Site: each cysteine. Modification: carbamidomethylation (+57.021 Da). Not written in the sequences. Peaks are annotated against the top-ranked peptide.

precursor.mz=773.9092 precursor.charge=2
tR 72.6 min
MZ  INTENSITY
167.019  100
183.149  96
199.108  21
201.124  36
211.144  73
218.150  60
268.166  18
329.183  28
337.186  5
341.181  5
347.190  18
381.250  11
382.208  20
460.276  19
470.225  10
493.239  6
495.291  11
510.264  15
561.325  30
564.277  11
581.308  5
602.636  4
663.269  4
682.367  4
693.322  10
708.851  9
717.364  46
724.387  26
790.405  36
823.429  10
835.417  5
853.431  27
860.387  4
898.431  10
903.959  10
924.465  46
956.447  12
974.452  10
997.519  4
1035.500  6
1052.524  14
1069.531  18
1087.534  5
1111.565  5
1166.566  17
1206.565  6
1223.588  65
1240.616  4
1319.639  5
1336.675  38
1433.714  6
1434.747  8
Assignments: 183.149 -> a2, 201.124 -> y2-NH3, 211.144 -> b2, 218.150 -> y2, 268.166 -> int(PLG), 329.183 -> y3-H2O, 347.190 -> y3, 381.250 -> b4, 382.208 -> int(PLGN), 460.276 -> y4, 495.291 -> b5, 510.264 -> int(PLGNQ), 561.325 -> y5, 708.851 -> y13-NH3^2, 717.364 -> y13^2, 724.387 -> y6, 823.429 -> b8, 835.417 -> y7-H2O, 853.431 -> y7, 924.465 -> y8, 1035.500 -> y9-NH3, 1052.524 -> y9, 1069.531 -> b10-H2O, 1087.534 -> b10, 1166.566 -> y10, 1206.565 -> y11-NH3, 1223.588 -> y11, 1319.639 -> y12-NH3, 1336.675 -> y12, 1433.714 -> y13
Top candidate: LPLGNQAEYTLEAK, likely
Observed mass: 1545.804 Da

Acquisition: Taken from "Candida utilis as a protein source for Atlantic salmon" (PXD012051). Material from Salmo salar was analysed. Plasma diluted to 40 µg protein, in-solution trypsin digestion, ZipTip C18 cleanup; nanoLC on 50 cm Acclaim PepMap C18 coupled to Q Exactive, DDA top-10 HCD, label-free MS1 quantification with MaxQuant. Digested with trypsin. The measurements were made on Q Exactive.